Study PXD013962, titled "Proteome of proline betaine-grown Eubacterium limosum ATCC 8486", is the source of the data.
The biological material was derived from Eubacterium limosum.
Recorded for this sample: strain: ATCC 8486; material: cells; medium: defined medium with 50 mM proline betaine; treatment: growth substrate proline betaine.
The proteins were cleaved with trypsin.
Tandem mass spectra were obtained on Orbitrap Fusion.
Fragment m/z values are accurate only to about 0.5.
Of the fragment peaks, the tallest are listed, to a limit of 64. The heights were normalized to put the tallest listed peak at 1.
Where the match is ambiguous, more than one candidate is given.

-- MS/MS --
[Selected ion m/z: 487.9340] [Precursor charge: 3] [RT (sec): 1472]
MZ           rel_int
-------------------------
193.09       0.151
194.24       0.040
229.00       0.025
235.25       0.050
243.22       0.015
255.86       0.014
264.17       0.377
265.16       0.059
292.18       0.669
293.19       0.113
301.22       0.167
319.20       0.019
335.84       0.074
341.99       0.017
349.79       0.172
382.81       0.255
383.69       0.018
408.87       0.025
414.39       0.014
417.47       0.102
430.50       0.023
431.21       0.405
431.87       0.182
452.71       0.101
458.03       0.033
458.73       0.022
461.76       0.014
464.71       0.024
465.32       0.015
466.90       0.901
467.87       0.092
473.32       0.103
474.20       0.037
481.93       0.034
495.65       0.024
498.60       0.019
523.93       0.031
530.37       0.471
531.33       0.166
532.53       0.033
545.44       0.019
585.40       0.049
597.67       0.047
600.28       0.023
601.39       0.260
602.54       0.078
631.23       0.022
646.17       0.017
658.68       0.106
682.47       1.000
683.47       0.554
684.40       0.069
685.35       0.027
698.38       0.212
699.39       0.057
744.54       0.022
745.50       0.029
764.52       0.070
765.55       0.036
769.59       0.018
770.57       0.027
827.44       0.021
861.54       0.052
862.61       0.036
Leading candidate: AERPMIYAGGGVLK (very high, 99%)
Chemical formula: C65H108N18O18S | Mass error: -0.5 ppm | Intensity explained: 46% | Cleavages seen: 7 of 13 | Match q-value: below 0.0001 | Stretches of unproven order: A1-M5, G11-L13
Assigned peaks: 473.32 y5, 530.37 y6, 601.39 y7, 301.22 y7^2, 764.52 y8, 382.81 y8^2, 585.40 b5, 698.38 b6, 349.79 b6^2, 861.54 b7, 431.21 b7^2, 466.90 b8^2, 523.93 b10^2, 658.68 b13^2, 474.20 y5 13C, 531.33 y6 13C, 602.54 y7 13C, 699.39 b6 13C, 765.55 y8 13C, 862.61 b7 13C